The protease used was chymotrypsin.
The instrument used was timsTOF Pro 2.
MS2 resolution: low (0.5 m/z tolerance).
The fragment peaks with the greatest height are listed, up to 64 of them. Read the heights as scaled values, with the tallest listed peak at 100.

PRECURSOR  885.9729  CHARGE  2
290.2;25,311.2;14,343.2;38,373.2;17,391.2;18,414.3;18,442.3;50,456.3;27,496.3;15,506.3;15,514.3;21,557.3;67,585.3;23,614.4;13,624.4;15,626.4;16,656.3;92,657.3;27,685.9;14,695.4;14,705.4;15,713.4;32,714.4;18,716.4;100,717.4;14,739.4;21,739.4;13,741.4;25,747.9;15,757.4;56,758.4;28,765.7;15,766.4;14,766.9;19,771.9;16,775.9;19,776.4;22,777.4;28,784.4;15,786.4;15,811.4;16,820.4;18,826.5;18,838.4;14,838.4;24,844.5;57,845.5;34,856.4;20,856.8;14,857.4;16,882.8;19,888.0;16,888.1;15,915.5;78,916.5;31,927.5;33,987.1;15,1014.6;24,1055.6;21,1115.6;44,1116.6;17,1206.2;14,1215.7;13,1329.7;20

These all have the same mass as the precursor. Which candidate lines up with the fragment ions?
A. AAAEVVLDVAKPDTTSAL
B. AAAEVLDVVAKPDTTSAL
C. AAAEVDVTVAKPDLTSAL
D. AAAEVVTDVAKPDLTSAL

Final answer: C, AAAEVDVTVAKPDLTSAL. Matched b and y ions per candidate: 8 for A, 8 for B, 19 for C and 16 for D.

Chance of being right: 99%
Interpreted peaks:
ion	m/z
y7	716.4
b7	656.3
y9	915.5
b6	557.3
y8	844.5
b8	757.4
b5	442.3
y11	1115.6
b4	343.2
y8 isotope	845.5
b10	927.5
y9 isotope	916.5
b8 isotope	758.4
b7 isotope	657.3
y3	290.2
y10	1014.6
b9-18	838.4
b11	1055.6
b8-18	739.4
y13	1329.7
b9	856.4
a5	414.3
y4	391.2
y8-18	826.5
y4-18	373.2
y11 isotope	1116.6
y7 isotope	717.4